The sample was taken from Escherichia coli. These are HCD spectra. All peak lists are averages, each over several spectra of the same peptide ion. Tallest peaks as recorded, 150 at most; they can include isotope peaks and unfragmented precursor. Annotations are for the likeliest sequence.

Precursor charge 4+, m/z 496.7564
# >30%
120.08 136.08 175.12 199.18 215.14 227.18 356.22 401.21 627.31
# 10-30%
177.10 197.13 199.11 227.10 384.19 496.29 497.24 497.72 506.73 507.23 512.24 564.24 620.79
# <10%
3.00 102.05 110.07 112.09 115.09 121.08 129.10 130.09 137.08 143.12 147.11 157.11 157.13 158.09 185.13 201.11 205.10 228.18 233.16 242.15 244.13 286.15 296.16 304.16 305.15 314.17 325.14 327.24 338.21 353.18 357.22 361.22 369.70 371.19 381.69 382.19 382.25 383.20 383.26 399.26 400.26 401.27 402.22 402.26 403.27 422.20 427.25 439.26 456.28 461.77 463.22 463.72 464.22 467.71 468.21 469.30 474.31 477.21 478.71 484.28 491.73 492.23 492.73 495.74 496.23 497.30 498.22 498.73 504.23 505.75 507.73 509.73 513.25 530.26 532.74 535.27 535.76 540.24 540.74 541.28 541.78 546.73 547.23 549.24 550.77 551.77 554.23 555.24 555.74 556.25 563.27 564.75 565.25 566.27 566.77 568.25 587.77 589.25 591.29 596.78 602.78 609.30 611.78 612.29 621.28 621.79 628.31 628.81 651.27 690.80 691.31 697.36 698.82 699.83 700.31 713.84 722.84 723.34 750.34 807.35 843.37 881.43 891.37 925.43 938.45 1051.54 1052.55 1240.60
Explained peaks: imm. E (102.05), imm. R-NH3 (112.09), imm. F (120.08), imm. F 13C (121.08), imm. Y (136.08), imm. Y 13C (137.08), y(1)-H2O (157.11), internal LA-CO (157.13), y(1)-NH3 (158.09), y(1) (175.12), internal GF-CO (177.10), internal LA (185.13), internal PE-CO (199.11), a(2) (199.18), y(3)²⁺ (201.11), internal GF (205.10), internal PE (227.10), b(2) (227.18), b(2) 13C (228.18), internal LAG (242.15), y(2)-H2O (286.15), internal ELA-H2O (296.16), y(2) (304.16), internal ELA (314.17), y(5)²⁺ (325.14), b(3)-H2O (338.21), b(3) (356.22), b(3) 13C (357.22), internal ELAG (371.19), y(6)²⁺ (381.69), y(6)²⁺ 13C (382.19), y(3)-H2O (383.20), y(3)-NH3 (384.19), y(3) (401.21), y(3) 13C (402.22), internal LELA (427.25), y(7)²⁺ (463.22), y(7)²⁺ 13C (463.72), y(7)²⁺ 13C2 (464.22), b(4) (469.30), y(8)²⁺ (506.73), y(8)²⁺ 13C (507.23), y(8)²⁺ 13C2 (507.73), y(9)-H2O²⁺ (555.24), y(9)-H2O²⁺ 13C (555.74), y(9)-H2O²⁺ 13C2 (556.25), y(9)²⁺ (564.24), y(9)²⁺ 13C (564.75), y(9)²⁺ 13C2 (565.25), y(10)-H2O²⁺ (611.78), y(10)-NH3²⁺ (612.29), y(10)²⁺ (620.79), y(10)²⁺ 13C (621.28), y(10)²⁺ 13C2 (621.79), y(12)-H2O²⁺ (713.84), y(12)²⁺ (722.84), y(12)²⁺ 13C (723.34), y(7) (925.43)
Putative peptide: ILELAGFLDSYIPEPER and a sodium ion in place of a proton (+21.982 Da), position not fixed by the fragments - 0.99